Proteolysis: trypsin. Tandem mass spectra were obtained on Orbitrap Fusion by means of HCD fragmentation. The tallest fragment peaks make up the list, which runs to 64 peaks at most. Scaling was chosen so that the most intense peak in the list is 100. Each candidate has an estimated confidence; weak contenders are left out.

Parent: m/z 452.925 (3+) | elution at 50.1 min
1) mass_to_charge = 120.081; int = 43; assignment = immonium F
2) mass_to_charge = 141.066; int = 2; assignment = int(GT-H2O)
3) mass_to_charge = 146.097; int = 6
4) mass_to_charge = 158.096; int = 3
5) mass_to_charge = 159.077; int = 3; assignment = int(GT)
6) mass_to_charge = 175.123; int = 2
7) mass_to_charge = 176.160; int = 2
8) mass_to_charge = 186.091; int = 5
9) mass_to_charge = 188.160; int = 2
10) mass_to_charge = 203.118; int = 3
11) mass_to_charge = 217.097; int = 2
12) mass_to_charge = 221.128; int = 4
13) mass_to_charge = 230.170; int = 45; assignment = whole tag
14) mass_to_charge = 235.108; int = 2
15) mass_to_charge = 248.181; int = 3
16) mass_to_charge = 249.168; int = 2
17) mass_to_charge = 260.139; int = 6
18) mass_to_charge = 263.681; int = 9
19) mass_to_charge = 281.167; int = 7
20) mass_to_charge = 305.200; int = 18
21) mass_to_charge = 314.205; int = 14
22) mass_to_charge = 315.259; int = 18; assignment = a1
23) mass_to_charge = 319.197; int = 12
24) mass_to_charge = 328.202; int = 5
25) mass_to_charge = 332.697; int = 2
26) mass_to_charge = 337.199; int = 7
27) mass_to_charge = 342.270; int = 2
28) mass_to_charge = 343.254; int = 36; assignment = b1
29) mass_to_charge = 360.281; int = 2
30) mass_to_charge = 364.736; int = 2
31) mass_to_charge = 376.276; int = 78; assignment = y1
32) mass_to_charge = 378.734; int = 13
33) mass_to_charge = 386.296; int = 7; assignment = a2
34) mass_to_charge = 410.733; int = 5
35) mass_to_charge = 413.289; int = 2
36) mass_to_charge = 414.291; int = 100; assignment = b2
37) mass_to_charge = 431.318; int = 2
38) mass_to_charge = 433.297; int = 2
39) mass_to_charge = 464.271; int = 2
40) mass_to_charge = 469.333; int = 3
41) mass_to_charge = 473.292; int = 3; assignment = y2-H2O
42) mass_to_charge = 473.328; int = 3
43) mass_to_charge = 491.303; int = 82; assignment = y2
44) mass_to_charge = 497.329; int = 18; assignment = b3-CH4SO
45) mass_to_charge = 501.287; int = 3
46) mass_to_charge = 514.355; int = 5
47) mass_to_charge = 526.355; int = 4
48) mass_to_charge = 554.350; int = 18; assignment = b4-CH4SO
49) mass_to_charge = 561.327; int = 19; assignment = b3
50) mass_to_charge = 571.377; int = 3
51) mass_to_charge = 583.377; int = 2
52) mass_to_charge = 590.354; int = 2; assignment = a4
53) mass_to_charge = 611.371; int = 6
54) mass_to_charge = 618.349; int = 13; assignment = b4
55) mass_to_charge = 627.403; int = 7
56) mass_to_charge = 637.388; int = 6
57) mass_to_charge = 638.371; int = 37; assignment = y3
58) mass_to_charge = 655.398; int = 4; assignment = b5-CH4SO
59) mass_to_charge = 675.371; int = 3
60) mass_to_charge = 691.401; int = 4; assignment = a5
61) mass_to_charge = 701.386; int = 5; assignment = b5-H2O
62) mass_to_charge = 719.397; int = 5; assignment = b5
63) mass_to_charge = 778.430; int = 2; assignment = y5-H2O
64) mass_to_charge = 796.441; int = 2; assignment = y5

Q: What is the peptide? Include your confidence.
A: (+229.16)-IAM(+15.99)GTFDK(+229.16) (high, 99%)

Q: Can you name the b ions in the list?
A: b1, b2, b3, b4 and b5.